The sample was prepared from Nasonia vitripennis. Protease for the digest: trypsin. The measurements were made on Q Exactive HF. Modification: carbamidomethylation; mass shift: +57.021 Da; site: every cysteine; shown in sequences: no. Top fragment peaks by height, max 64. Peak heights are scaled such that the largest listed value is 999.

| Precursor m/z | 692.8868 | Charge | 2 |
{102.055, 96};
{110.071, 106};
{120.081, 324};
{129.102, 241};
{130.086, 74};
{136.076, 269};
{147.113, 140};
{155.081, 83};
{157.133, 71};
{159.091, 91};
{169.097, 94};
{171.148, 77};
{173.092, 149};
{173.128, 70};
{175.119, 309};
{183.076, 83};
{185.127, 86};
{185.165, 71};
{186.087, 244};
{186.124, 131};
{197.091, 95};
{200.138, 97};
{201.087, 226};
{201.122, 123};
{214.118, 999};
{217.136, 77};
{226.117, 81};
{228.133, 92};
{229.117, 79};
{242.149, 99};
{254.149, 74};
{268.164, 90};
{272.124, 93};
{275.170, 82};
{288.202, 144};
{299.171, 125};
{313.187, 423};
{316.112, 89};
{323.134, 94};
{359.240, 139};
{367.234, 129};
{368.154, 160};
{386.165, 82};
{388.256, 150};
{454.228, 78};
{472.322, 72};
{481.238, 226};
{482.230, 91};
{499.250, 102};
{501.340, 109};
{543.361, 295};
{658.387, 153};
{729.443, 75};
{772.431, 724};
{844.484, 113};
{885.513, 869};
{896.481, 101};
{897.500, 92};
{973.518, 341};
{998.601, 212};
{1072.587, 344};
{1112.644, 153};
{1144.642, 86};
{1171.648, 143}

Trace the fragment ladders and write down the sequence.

The 2+ precursor at m/z 692.8868 corresponds to a neutral mass of 1383.759 Da.

Starting from water plus a proton (19.018), the y series reads from the C-terminus:
y1 147.113: +128.095 = K
y2 275.170: +128.057 = Q
y3 388.256: +113.086 = L/I
y4 501.340: +113.084 = L/I
y6 729.443: +228.103 = a gap that could be D + L/I, or E + V, or M + P, or N + N
y7 844.484: +115.041 = D
y8 973.518: +129.034 = E
y9 1072.587: +99.069 = V
y10 1171.648: +99.061 = V
End of the y ladder to MH+: 213.12 = a gap that could be G + R, or N + V

For the b series, read from the N-terminus and start from a proton (1.007):
b2 214.118: +213.111 = a gap that could be G + R, or N + V
b3 313.187: +99.069 = V

Combined: <gap 213.111>VVED<gap 228.103>LLQK. These steps give only the mass of each gap. Each L may be isoleucine.

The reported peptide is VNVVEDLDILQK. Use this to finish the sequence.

VN weighs 213.111, for the gap of 213.111.
LD weighs 228.111, for the gap of 228.103.
Peptide mass: 1383.761 Da (calculated).

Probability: 0.99
Peaks accounted for: 102.055 = Imm-E; 129.102 = y1-H2O; 130.086 = y1-NH3; 147.113 = y1; 186.124 = a2; 197.091 = b2-NH3; 214.118 = b2; 275.170 = y2; 313.187 = b3; 388.256 = y3; 501.340 = y4; 729.443 = y6; 844.484 = y7; 973.518 = y8; 1072.587 = y9; 1171.648 = y10
Apparently also in the isolation window: EAANLLNDALAIR [z=2] - 175.119 = y1; 201.087 = b2; 272.124 = b3; 288.202 = y2; 359.240 = y3; 386.165 = b4; 472.322 = y4; 499.250 = b5; 543.361 = y5; 658.387 = y6; 772.431 = y7; 885.513 = y8; 998.601 = y9; 1112.644 = y10